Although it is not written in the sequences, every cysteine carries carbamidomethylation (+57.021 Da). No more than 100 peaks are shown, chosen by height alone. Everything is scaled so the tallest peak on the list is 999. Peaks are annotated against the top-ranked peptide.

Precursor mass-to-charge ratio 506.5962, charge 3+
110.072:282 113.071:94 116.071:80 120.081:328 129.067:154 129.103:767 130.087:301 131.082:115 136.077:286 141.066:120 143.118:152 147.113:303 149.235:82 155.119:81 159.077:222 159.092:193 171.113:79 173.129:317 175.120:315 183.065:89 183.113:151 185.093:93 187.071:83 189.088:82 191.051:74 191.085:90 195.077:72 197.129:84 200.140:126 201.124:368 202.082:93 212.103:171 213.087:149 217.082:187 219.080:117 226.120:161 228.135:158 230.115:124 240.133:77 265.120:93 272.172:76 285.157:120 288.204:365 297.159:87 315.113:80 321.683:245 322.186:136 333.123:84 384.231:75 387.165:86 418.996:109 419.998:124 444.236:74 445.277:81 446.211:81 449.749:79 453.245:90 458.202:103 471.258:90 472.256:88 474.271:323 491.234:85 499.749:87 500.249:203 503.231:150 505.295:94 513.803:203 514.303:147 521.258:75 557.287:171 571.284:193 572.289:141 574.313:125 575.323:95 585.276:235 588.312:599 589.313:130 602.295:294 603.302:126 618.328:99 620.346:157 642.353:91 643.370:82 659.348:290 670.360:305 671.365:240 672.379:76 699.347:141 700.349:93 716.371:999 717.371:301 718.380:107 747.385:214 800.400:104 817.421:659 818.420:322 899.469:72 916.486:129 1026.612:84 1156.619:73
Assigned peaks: 175.120 y1 | 191.085 a2 | 212.103 int TGA-H2O | 219.080 b2 | 230.115 int TGA | 285.157 int NIG | 288.204 y2 | 315.113 b3-H2O | 333.123 b3 | 446.211 b4 | 449.749 y9-H2O(2+) | 474.271 y4 | 503.231 b5 | 571.284 y5-NH3 | 572.289 y5-NH3 M+1 | 585.276 b6-NH3 | 588.312 y5 | 589.313 y5 M+1 | 602.295 b6 | 603.302 b6 M+1 | 659.348 y6 | 699.347 y7-NH3 | 700.349 y7-NH3 M+1 | 716.371 y7 | 717.371 y7 M+1 | 718.380 y7 M+2 | 800.400 y8-NH3 | 817.421 y8 | 818.420 y8 M+1 | 899.469 y9-NH3 | 916.486 y9
Call: MSNIGVVTGANGEIR
Confidence: firm, 99%
Calculated monoisotopic mass: 1516.7668 Da | Precursor error: -0.0 ppm | Matched intensity: 41% | Bond coverage: 12 of 14 | Residues the ladder does not order: M1-S2, G12-E13

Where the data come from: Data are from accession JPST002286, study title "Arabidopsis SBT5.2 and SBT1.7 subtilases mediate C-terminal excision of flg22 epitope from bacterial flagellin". Experimental condition: organism: Arabidopsis thaliana; strain: Columbia; material: submerged culture medium; genotype: wild type; medium: B5 liquid medium with 1% sucrose; extract: Lys-C/trypsin digest. Enzyme: trypsin. MS/MS on Q Exactive, fragmentation by HCD.